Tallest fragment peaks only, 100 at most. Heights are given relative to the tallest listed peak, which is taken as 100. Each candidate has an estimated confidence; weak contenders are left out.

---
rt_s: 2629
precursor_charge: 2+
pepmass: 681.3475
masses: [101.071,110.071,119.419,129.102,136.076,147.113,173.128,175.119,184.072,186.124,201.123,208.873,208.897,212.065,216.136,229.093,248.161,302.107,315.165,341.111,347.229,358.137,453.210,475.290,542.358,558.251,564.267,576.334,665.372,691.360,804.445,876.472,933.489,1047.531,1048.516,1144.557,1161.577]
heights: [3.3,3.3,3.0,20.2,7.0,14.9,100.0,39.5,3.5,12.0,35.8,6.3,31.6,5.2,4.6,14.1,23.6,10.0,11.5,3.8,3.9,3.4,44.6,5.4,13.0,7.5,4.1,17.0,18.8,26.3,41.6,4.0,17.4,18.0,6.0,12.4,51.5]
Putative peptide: TVNNELDTQVTK (0.99)
Mods: none; Molecular formula: C56H96N16O23; Precursor mass error: -2.2 ppm; Backbone bonds with an ion: 10 of 11
Annotated peaks: 173.13 a_2+, 1161.58 y_10+, 804.45 y_7+, 201.12 b_2+, 691.36 y_6+, 248.16 y_2+, 129.10 y_1-H2O+, 1047.53 y_9+, 933.49 y_8+, 576.33 y_5+, 147.11 y_1+, 229.09 int(NN), 1144.56 y_10-NH3+, 315.17 b_3+, 558.25 b_5+, 475.29 y_4+, 347.23 y_3+, 358.14 int(NNE), 101.07 Imm-Q

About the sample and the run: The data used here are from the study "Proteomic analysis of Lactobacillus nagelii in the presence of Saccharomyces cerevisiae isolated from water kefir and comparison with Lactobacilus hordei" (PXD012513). Conditions of this sample: organism: Liquorilactobacillus hordei; strain: TMW 1.1822; material: whole culture cells; treatment: none (single culture); time: 10 hour; medium: water kefir medium. Peptides were produced with trypsin as the protease. MS2 spectra: HCD, acquired on Q Exactive HF.